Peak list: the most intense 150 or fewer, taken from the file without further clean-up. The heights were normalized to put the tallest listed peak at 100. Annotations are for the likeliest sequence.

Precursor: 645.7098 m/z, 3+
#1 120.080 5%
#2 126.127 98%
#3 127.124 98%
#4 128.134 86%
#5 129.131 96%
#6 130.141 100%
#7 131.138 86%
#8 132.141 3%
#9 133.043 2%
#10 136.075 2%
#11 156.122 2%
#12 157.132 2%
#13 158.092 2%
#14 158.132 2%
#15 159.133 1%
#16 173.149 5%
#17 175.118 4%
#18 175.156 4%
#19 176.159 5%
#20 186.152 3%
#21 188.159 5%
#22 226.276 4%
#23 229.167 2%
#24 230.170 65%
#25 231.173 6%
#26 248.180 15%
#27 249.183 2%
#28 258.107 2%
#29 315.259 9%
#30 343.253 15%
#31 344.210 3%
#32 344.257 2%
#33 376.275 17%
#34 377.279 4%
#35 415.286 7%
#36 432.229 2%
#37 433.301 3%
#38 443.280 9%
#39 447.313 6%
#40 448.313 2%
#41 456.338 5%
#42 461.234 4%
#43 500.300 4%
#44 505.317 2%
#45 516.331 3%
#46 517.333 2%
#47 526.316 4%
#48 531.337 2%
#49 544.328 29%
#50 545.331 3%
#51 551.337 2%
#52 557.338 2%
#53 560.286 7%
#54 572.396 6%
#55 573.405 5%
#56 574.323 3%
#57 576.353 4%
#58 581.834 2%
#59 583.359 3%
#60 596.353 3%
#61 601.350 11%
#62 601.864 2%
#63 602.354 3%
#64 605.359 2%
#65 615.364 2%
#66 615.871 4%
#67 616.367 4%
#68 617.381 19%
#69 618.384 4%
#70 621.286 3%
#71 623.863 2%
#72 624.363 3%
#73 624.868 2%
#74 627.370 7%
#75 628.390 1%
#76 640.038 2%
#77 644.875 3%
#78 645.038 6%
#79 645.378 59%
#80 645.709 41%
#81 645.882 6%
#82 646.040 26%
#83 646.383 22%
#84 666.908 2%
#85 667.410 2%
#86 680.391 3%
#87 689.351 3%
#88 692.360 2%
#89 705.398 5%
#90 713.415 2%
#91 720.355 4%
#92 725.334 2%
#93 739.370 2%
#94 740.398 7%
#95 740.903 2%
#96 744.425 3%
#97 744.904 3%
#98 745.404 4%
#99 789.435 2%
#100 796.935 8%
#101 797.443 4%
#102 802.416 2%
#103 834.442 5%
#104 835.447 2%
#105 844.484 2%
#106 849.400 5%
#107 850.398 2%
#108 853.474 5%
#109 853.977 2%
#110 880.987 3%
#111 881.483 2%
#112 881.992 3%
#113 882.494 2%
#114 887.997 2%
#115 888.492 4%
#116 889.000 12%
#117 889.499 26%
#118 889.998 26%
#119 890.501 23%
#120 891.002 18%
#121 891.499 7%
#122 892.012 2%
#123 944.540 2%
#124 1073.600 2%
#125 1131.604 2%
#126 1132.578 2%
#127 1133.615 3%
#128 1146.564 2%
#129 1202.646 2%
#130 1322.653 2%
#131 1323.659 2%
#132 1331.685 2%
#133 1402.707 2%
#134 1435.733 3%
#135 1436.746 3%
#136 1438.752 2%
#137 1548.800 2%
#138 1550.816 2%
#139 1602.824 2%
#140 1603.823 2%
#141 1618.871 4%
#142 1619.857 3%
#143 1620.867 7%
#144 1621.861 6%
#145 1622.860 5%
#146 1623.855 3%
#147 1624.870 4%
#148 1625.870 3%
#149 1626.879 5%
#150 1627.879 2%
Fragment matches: reporter 126.127, reporter 127.124, reporter 128.134, reporter 129.131, reporter 130.141, reporter 131.138, reporter M+1 132.141, immonium C(cam) 133.043, cleaved tag 230.170, cleaved tag M+1 231.173, a1 315.259, b1 343.253, b1 M+1 344.257, y1 376.275, y1 M+1 377.279, y2 447.313, y2 M+1 448.313, b2 456.338, b5++ 551.337, y3 576.353, y6++ 596.353, internal QK[TMT6plex]E 615.364, b6++ 615.871, b3 616.367, precursor-NH3+++ 640.038, precursor+++ 645.709, precursor+++ M+1 646.040, b7++ 680.391, y4 705.398, y8++ 740.398, y8++ M+1 740.903, b4 744.425, b8++ 744.904, b8++ M+1 745.404, y9++ 796.935, y9++ M+1 797.443, y5 834.442, y5 M+1 835.447
Best candidate: [TMT6plex]-IIC[Carbamidomethyl]QK[TMT6plex]EEEAK[TMT6plex] (99%)
Modifications: a TMT 6/10/11-plex tag on the N-terminus, carbamidomethylation on C3, a TMT 6/10/11-plex tag on K5 and a TMT 6/10/11-plex tag on K10 | Formula: C76[13C]12H150N17[15N]3O25S | Calculated mass: 1934.1115 Da | Precursor error: -2.0 ppm | Share of listed intensity explained: 59% | Source protein: AT-rich interactive domain-containing protein 2 (ARID2, Q68CP9) | Location: 1242-1251 | Residues the ladder does not order: none

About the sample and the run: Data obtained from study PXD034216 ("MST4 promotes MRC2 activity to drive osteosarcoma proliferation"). The sample is from Homo sapiens. Experimental condition: strain: SaOS-2; material: osteosarcoma cells; tmt mix: MST4 overexpression and empty vector control, three replicates each. Digestion was done with trypsin. Acquisition details: instrument Orbitrap Fusion, fragmentation HCD.